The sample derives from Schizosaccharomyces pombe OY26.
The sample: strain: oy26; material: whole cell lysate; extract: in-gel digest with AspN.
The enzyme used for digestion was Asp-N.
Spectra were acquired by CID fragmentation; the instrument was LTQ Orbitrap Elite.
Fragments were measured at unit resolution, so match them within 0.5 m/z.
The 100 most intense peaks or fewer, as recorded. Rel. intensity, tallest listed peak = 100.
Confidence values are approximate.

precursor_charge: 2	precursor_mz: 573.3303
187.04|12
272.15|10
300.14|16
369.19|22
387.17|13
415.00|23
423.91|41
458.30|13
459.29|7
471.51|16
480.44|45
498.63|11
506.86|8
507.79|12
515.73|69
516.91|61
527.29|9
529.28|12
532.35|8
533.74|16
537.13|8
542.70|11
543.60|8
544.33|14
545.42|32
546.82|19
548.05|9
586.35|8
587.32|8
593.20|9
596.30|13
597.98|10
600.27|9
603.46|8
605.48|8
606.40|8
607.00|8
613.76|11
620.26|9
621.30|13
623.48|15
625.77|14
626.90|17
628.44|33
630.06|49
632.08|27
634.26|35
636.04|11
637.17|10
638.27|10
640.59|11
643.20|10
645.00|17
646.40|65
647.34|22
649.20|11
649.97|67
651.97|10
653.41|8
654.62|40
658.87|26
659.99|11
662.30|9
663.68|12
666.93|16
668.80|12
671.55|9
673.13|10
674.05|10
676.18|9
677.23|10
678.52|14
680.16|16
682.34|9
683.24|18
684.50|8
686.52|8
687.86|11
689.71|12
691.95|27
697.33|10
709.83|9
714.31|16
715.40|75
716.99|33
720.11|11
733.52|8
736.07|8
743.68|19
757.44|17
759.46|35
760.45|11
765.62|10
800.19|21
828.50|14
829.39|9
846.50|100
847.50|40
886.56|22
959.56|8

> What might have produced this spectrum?
DAISLTREKL
Confidence in the match: 99%
Also possible: none found

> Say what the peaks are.
545.42 y4, 646.40 y5 +T, 759.46 y6 +L, 846.50 y7 +S, 423.91 y7++, 959.56 y8 +I, 480.44 y8++, 515.73 y9++ +A, 187.04 b2 +DA, 300.14 b3 +I, 387.17 b4 +S, 757.44 b7 +LTR, 886.56 b8 +E, 527.29 y4-H2O, 828.50 y7-H2O, 506.86 y9-H2O++, 369.19 b4-H2O, 272.15 a3, 647.34 y5 isotope, 760.45 y6 isotope, 829.39 y7-H2O isotope, 847.50 y7 isotope

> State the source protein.
Uroporphyrinogen decarboxylase (hem12, Q9USJ5), residues 129 to 138.

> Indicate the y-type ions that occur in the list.
y4, y5, y6, y7, y8 and y9.